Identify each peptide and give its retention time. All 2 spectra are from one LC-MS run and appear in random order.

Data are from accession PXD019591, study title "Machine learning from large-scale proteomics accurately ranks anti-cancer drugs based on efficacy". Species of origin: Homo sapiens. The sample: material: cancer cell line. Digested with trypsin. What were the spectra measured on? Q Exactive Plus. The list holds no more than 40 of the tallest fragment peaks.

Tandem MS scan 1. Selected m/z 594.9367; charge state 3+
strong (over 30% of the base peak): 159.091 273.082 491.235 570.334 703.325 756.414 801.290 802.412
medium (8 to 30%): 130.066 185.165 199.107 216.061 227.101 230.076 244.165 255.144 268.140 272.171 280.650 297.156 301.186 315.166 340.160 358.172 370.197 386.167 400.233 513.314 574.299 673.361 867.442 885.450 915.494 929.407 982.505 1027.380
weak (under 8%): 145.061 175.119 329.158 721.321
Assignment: (-17.03)-QRPGS(+79.97)PDPEWGLQPR, probability 0.99
Ion assignments: 159.091 = imm. W, 175.119 = y(1), 199.107 = internal PE-CO, 227.101 = internal PE, 255.144 = y(2)-NH3, 268.140 = b(2), 272.171 = y(2), 370.197 = y(6)-NH3^2+, 400.233 = y(3), 491.235 = b(5)-H3PO4, 513.314 = y(4), 570.334 = y(5), 756.414 = y(6), 801.290 = b(7), 867.442 = y(7)-H2O, 885.450 = y(7), 929.407 = b(9)-H3PO4, 982.505 = y(8), 1027.380 = b(9)
tR = 53.1 min

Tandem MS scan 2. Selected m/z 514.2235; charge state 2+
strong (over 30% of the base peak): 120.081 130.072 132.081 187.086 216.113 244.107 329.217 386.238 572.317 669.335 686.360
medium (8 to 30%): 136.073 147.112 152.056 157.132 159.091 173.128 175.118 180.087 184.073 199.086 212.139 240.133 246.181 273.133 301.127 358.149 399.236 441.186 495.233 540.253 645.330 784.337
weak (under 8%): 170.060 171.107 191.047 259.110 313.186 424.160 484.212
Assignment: GWNWGT(+79.97)VK, probability 0.99
Ion assignments: 147.112 = y(1), 159.091 = imm. W, 216.113 = a(2), 244.107 = b(2), 246.181 = y(2), 273.133 = internal WN-CO, 301.127 = internal WN, 329.217 = y(3)-H3PO4, 358.149 = b(3), 386.238 = y(4)-H3PO4, 484.212 = y(4), 572.317 = y(5)-H3PO4, 686.360 = y(6)-H3PO4, 784.337 = y(6)
tR = 54.1 min